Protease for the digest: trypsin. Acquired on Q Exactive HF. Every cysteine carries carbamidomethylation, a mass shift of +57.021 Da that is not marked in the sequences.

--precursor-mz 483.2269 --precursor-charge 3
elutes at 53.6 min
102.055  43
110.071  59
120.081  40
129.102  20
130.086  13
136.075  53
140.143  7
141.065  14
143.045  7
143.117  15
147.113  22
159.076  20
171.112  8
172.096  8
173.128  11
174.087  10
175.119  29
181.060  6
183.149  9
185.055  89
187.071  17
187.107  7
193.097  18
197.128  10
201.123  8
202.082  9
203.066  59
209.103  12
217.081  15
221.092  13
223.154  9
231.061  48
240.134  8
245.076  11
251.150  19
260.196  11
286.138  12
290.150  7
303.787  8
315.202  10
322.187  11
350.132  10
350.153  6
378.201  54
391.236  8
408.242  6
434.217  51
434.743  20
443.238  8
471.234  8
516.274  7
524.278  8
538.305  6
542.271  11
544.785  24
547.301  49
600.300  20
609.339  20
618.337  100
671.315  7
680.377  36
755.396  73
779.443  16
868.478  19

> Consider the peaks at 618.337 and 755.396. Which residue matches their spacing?
Taking the difference yields 137.059, in agreement with histidine (H), residue mass 137.059.

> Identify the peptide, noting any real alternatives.
DDEGYLHALGMAR, high, 99%

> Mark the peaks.
102.06  immonium E
110.07  immonium H
136.08  immonium Y
143.12  internal LG-CO
159.08  internal EG-CO
171.11  internal LG
175.12  y(1)
187.07  internal EG
193.10  internal GY-CO
203.07  a(2)
209.10  internal HA
217.08  internal DE-CO
221.09  internal GY
223.15  internal LH-CO
231.06  b(2)
245.08  internal DE
251.15  internal LH
322.19  internal LHA
350.13  internal EGY
378.20  y(7)++
434.22  y(4)
434.74  y(8)++
471.23  internal GYLH
516.27  y(9)++
544.79  y(10)++
547.30  y(5)
600.30  y(11)-H2O++
618.34  y(6)
755.40  y(7)
868.48  y(8)

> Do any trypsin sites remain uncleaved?
None were missed.